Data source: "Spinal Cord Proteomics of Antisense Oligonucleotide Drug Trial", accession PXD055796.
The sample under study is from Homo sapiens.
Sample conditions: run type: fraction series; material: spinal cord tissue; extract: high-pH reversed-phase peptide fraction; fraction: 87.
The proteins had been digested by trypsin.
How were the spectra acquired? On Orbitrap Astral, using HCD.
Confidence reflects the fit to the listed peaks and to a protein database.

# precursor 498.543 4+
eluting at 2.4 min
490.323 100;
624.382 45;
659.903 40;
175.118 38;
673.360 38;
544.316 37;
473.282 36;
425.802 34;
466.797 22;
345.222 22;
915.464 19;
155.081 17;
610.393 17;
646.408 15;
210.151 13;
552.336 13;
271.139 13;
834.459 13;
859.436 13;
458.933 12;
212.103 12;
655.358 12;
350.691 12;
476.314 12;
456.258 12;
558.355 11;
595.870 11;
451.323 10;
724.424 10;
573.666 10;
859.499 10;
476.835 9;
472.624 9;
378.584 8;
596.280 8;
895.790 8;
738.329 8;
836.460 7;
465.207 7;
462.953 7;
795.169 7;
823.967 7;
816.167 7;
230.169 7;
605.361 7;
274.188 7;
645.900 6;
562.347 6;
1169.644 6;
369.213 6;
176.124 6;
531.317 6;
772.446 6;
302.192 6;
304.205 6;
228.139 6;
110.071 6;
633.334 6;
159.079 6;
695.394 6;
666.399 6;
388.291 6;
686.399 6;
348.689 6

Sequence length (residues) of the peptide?
It contains 14 residues.

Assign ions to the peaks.
175.118 y1 +R | 274.188 y2 +V | 345.222 y3 +A | 473.282 y4 +Q | 544.316 y5 +A | 673.360 y6 +E | 915.464 y10 | 425.802 b2++ +[TMTpro]-K[TMTpro]L | 490.323 b3++ +E | 595.870 b6++ +PGG | 624.382 b7++ +G | 659.903 b8++ +A | 724.424 b9++ +E | 823.967 b11++ +AQ | 859.499 b12++ +A | 456.258 y4-NH3 | 655.358 y6-H2O | 558.355 b5-H2O++ | 155.081 internal-PG | 212.103 internal-PGG | 271.139 internal-AQA | 176.124 y1 13C

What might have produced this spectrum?
#1 [TMTpro]-K[TMTpro]LEPGGGAEAQAVR (confidence 99%)

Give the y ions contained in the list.
y1, y2, y3, y4, y5, y6 and y10.

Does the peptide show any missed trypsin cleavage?
Yes; the enzyme missed 1, after K1.

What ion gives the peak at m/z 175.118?
What appears at m/z 175.118 is y1, namely the last residue (R), charge 1+.

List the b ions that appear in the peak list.
b2, b3, b6, b7, b8, b9, b11 and b12.